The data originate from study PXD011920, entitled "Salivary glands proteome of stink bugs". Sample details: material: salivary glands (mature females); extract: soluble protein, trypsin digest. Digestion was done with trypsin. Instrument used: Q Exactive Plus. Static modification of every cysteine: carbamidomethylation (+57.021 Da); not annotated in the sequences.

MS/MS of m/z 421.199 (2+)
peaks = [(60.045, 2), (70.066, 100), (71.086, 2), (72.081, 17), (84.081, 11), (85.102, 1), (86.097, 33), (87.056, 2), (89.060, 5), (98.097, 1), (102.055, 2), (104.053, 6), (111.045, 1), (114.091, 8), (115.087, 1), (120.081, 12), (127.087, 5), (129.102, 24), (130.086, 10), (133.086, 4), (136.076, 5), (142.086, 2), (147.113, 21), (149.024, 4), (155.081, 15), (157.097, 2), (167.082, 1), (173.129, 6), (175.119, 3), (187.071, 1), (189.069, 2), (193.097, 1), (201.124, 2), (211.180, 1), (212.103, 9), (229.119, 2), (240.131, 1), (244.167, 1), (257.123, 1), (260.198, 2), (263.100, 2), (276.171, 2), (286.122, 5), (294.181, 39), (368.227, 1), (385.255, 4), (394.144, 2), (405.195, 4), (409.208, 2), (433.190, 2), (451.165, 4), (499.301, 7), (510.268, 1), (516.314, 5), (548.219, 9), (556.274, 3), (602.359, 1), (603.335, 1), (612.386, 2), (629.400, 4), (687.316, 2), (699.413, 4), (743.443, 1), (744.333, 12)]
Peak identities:
mz,ion
70.066,imm P
84.081,imm K-NH3
104.053,imm M
120.081,imm F
127.087,a2
129.102,y1-H2O
130.086,y1-NH3
147.113,y1
155.081,b2
189.069,int GM
263.100,int FD
276.171,y2-H2O
286.122,b3
294.181,y2
394.144,int MFD
405.195,a4
409.208,y3
433.190,b4
451.165,int GMFD
548.219,b5
556.274,y4
687.316,y5
744.333,y6
ID: PGMFDFK
Match probability: 99%
Share of listed intensity explained: 65%
Cleavages seen: 6 of 6
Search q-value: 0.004
Observed mass: 840.383 Da
Order not fixed by the main ion series: none